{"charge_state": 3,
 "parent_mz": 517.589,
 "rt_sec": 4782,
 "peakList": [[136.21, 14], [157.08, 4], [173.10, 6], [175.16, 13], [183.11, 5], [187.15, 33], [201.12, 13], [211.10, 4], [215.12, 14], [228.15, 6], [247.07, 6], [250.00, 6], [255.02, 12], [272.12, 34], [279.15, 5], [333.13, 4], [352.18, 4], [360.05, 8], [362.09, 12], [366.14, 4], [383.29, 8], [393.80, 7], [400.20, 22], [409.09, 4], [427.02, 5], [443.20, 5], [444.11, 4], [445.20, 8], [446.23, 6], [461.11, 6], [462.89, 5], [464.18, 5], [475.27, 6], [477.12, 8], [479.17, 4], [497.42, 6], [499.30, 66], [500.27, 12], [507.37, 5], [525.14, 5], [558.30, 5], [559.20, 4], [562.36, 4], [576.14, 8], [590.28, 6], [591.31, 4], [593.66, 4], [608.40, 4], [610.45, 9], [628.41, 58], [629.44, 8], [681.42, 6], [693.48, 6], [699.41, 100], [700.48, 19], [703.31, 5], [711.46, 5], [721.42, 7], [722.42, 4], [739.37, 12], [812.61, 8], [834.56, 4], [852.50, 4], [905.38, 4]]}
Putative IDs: {"TLMDDYLAEVQPR": "99%"}
Formula: C67H107N17O23S
Matched intensity: 63%
Bond coverage: 8 of 12
From protein: Branched-chain-amino-acid aminotransferase (ilvE, A0A1P8QTZ3)
Taxon: Methylorubrum extorquens
Matched peaks: 699.41 [y6]; 499.30 [y4]; 628.41 [y5]; 272.12 [y2]; 187.15 [a2]; 400.20 [y3]; 700.48 [y6 M+1]; 215.12 [b2]; 136.21 [imm(Y)]; 175.16 [y1]; 739.37 [b6]; 500.27 [y4 M+1]; 576.14 [b5 or b10²⁺]; 629.44 [y5 M+1]; 812.61 [y7]; 681.42 [y6-H2O]; 443.20 [b4-H2O]; 905.38 [b8-H2O]; 852.50 [b7]; 157.08 [y1-H2O]

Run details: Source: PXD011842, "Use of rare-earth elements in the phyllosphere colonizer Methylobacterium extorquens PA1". The sample is from Methylorubrum extorquens PA1. Conditions of this sample: strain: PA1; material: bacterial cells. Proteolysis: trypsin. Acquired on Orbitrap Fusion with HCD. Fragments were measured at unit resolution, so match them within 0.5 m/z.